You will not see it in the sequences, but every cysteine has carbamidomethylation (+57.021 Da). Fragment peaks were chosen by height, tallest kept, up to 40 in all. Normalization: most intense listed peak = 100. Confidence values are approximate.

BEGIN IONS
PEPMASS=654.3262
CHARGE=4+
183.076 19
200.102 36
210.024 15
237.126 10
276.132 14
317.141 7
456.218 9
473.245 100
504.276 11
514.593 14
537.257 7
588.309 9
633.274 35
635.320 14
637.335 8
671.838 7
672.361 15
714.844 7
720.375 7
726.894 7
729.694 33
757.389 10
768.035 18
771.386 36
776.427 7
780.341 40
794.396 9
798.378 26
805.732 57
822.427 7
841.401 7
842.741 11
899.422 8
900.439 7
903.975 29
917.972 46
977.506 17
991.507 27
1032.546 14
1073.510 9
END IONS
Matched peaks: 473.245 -> y4; 237.126 -> y4^2; 633.274 -> y5 +C; 317.141 -> y5^2; 780.341 -> y6 +F; 1073.510 -> y9 +PPV; 537.257 -> y9^2; 720.375 -> y12^2 +PRL; 822.427 -> y14^2 +FG; 729.694 -> y18^3; 768.035 -> y19^3 +D; 805.732 -> y20^3 +I; 200.102 -> b2 +AQ; 714.844 -> b12^2; 771.386 -> b13^2 +L; 514.593 -> b13^3; 917.972 -> b16^2 +PPV; 991.507 -> b17^2 +F; 456.218 -> y4-17; 183.076 -> b2-17
Shortlist:
#1 AQIDEREEFGPRLPPVFCPNSR | almost certain
Molecular formula: C114H176N34O35S
Theoretical neutral mass: 2613.2758 Da
Precursor error: -0.0 ppm
Share of listed intensity explained: 68%
Protein's organism: Mus musculus
Measured neutral mass: 2613.276 Da
Residues the ladder does not order: A1-Q2, E5-E8, F9-G10, P11-R12, P14-V16, P19-R22

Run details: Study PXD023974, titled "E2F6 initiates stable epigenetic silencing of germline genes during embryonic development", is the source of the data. The sample was sourced from Mus musculus. Sample conditions: strain: E14TG2a embryonic stem cells; material: nuclear extract; genotype: 3xHA-E2F6 expressing; treatment: anti-HA immunoprecipitation. Spectra were acquired on Q Exactive Plus.